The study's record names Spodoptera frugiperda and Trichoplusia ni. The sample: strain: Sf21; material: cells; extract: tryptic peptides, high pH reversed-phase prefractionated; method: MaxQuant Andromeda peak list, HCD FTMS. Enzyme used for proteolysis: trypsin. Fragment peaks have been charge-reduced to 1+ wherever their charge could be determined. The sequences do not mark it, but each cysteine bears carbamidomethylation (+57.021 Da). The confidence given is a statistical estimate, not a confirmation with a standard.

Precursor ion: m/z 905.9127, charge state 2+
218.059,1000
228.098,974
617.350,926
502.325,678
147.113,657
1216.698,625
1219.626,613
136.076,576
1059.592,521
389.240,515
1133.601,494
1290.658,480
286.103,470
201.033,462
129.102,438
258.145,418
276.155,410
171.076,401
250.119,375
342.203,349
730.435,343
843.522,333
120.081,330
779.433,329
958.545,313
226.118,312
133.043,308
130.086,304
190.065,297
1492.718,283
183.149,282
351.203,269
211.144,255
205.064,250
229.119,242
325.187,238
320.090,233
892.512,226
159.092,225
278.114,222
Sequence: GCTSDACTDLIDLLEK (0.99)
Mods: only the fixed ones
Elemental formula: C73H123N19O30S2
Share of listed intensity explained: 56%
Bonds covered: 13 of 15
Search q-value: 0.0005
Observed mass: 1809.811 Da
Stretches of unproven order: G1-C2, S4-D5
Peak labels: y(1) +K 147.113, y(2) +E 276.155, y(3) +L 389.240, y(4) +L 502.325, y(5) +D 617.350, y(6) +I 730.435, y(7) +L 843.522, y(8) +D 958.545, y(9) +T 1059.592, y(10) +C 1219.626, y(11) +A 1290.658, y(13) +SD 1492.718, b(2) +GC 218.059, y(1)-H2O 129.102, y(1)-NH3 130.086, y(2)-H2O 258.145, a(2) 190.065, internal DL 229.119, internal DLI 342.203, imm C(cam) 133.043